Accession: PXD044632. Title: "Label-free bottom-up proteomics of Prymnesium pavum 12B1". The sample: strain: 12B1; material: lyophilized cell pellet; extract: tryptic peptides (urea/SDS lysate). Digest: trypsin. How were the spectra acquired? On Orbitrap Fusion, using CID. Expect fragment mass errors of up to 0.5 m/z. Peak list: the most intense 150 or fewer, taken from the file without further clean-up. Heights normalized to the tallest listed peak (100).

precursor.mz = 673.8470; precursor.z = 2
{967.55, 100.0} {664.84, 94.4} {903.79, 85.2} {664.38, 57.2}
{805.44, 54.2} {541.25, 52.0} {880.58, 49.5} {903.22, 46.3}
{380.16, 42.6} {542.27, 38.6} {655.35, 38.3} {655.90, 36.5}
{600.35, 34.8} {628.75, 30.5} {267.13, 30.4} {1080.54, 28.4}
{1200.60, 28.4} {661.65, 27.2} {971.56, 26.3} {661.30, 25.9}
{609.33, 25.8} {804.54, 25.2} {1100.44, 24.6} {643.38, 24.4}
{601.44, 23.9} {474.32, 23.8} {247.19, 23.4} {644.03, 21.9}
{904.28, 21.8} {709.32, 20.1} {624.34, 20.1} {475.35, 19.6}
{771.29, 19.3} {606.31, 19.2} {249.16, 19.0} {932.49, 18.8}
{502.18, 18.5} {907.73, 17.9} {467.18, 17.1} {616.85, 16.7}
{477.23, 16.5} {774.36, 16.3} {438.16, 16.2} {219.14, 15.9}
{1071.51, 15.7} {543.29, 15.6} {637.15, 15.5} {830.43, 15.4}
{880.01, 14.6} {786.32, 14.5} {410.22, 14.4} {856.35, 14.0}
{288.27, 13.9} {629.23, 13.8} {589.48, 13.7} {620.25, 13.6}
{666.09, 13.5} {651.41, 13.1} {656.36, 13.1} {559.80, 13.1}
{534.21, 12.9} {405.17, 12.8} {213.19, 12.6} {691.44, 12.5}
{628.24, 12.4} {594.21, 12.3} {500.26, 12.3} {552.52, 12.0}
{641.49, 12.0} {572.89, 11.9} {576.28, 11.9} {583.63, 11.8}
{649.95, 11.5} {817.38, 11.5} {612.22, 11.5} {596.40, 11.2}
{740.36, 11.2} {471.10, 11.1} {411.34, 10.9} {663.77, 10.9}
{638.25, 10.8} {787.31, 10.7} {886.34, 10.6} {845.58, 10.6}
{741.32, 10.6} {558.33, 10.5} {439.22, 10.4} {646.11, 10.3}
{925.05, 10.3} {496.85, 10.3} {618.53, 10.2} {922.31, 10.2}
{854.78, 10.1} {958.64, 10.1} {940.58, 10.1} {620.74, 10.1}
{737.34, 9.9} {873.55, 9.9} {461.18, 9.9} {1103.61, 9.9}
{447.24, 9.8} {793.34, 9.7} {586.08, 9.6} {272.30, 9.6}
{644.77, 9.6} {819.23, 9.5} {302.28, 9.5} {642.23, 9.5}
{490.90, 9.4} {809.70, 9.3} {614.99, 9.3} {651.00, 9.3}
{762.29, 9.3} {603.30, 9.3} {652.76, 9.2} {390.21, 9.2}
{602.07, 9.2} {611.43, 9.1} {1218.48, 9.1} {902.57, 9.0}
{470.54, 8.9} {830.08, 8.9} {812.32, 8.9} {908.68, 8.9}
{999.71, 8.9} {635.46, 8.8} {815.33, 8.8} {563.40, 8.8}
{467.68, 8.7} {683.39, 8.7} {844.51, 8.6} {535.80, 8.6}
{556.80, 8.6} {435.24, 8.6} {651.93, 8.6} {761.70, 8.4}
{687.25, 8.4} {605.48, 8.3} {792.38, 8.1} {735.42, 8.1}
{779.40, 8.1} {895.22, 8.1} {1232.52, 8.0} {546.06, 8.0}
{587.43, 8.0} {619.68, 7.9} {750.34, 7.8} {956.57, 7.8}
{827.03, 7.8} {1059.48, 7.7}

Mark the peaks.
880.58 [y8+], 967.55 [y9+], 1080.54 [y10+], 541.25 [y10++], 267.13 [b2+], 380.16 [b3+], 467.18 [b4+], 1071.51 [b10+], 1200.60 [b11+], 249.16 [b2-H2O+], 740.36 [b7-H2O+], 664.84 [precursor-H2O++]

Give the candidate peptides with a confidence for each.
[Acetyl]-SHLSGFSSLLEK
Confidence: 0.99